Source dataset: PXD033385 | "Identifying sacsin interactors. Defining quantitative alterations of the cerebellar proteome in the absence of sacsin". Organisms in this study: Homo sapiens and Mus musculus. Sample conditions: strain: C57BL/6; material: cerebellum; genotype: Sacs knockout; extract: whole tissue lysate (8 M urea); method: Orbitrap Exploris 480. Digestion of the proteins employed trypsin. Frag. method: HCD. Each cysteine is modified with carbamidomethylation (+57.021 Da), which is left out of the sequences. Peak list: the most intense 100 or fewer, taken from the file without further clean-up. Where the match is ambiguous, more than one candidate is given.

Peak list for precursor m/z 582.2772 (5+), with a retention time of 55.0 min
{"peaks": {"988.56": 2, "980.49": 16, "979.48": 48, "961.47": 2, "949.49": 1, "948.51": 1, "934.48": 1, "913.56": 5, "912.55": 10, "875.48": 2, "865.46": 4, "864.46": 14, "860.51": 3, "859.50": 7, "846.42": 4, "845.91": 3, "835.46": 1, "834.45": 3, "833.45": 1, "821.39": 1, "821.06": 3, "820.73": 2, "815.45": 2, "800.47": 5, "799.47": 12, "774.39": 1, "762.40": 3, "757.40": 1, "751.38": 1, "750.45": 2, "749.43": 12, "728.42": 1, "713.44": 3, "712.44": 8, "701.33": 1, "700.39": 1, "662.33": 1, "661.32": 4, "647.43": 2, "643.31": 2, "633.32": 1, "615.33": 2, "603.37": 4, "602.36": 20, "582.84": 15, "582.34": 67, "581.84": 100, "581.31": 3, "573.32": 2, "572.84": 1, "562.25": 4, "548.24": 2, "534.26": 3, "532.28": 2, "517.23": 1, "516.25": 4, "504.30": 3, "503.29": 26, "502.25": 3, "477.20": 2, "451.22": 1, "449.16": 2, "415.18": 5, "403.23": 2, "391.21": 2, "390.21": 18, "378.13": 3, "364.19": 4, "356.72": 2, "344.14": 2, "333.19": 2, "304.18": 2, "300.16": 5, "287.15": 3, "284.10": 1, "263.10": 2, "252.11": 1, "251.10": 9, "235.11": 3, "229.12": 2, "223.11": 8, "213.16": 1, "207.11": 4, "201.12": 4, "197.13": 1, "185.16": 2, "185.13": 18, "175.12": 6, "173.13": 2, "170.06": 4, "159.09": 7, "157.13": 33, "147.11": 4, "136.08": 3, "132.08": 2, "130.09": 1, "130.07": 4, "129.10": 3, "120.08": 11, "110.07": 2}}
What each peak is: 175.12 y1 | 403.23 y3 | 532.28 y4 | 846.42 y6 | 451.22 y10+++ | 845.91 y13++ | 820.73 y19+++ | 643.31 y5-NH3 | 284.10 b2-NH3 | 110.07 imm(H) | 120.08 imm(F) | 136.08 imm(Y) | 159.09 imm(W) | 821.06 y19+++ iso1 | 821.39 y19+++ iso2
Candidate: WNFDFQNHKPLEGRYEWQEVER, probability 90%
PTMs: none; Theoretical neutral mass: 2906.3525 Da; Bond coverage: 7 of 21; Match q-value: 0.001; Organism: Mus musculus; Precursor neutral mass: 2906.350 Da; Order not shown by the fragments: W1-F3, D4-K9, P10-E12, G13-E16, W17-Q18, V20-E21